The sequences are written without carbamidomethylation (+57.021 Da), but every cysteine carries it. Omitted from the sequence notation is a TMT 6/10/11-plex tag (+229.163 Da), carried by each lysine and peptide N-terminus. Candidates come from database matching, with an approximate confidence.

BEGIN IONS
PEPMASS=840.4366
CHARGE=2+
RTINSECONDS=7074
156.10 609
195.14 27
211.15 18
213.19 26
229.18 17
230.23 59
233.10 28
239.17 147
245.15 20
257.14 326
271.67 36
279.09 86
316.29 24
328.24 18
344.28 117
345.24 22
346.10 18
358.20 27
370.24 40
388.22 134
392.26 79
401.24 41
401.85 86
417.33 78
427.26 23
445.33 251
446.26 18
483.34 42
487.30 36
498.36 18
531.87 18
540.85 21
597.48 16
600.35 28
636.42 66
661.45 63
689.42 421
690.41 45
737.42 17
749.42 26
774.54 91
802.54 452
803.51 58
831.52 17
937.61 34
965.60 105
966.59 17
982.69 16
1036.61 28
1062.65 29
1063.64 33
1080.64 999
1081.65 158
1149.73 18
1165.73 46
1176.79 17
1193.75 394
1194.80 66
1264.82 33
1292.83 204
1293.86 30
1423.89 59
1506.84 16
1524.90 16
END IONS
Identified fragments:
y1: 156.10
y2-H2O: 239.17
y2: 257.14
a1: 316.29
b1: 344.28
y6++: 358.20
y3-H2O: 370.24
y3: 388.22
a2: 417.33
b2-H2O: 427.26
b2: 445.33
b2 iso1: 446.26
y4: 487.30
y5: 600.35
a4: 661.45
b4: 689.42
b4 iso1: 690.41
a5: 774.54
b5: 802.54
b5 iso1: 803.51
a6: 937.61
b6: 965.60
b6 iso1: 966.59
b7-H2O: 1062.65
b7-NH3: 1063.64
b7: 1080.64
b7 iso1: 1081.65
a8: 1165.73
b8: 1193.75
b8 iso1: 1194.80
a9: 1264.82
b9: 1292.83
b9 iso1: 1293.86
b10: 1423.89
b11-H2O: 1506.84
b11: 1524.90
Sequences that fit:
- NTPFLYDLVMTH, probability 99%
Modified residues: only the fixed ones | Formula: C75[13C]4H119N16[15N]O21S | Theoretical neutral mass: 1678.8592 Da | Mass error: -0.3 ppm | Explained intensity: 85% | Bonds covered: 10 of 11 | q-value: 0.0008

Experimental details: Source species: Homo sapiens. Digested with trypsin. The mass spectrometer used was Orbitrap Fusion, with HCD as the fragmentation method. Fragment masses are of low resolution, good to about 0.5 m/z.